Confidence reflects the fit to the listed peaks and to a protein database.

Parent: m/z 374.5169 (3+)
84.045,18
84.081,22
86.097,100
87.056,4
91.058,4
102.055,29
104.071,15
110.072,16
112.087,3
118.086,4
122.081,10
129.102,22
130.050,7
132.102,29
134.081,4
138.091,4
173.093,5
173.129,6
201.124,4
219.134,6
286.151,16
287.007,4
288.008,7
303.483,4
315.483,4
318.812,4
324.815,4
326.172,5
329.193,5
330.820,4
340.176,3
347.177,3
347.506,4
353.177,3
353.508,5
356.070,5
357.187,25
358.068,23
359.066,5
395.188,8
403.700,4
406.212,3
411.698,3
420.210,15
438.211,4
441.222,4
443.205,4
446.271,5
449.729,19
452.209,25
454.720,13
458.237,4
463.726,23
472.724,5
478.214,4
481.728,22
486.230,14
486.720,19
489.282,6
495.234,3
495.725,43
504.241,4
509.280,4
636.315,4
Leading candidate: REAEM(ox)RNSI (99%)
Modifications: oxidation on M5
Calculated mass: 1120.5295 Da
Precursor error: -0.6 ppm
Cleavages seen: 7 of 8
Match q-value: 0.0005
Protein match: Programmed cell death protein 5 (PDCD5, O14737)
Taxon: Homo sapiens
Precursor neutral mass: 1120.529 Da
Fragment assignments:
ion	m/z
y1	132.102
y2	219.134
y4	489.282
y5	636.315
b2	286.151
b3	357.187
b4	486.230
b6^2	395.188
b7^2	452.209
b8^2	495.725
y2-H2O	201.124
b7-H2O^2	443.205
b8-H2O^2	486.720
a3	329.193
a4	458.237
imm E-H2O	84.045
imm L/I	86.097
imm N	87.056
imm E	102.055
imm R-NH3	112.087

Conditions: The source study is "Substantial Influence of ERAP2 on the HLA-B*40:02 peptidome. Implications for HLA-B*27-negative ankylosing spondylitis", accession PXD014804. The sample is from Homo sapiens. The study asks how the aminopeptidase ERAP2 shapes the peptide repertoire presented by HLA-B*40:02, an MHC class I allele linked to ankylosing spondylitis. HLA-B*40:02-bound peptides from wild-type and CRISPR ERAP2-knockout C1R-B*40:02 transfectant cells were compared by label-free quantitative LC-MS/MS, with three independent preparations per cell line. The sample: strain: HMy2.C1R transfected with HLA-B*40:02; material: B lymphoblastoid cells; extract: HLA class I-bound peptides (W6/32 immunoaffinity, acid elution). The peptides were analyzed without enzymatic digestion. Mass spectrometer Q Exactive, fragmentation HCD.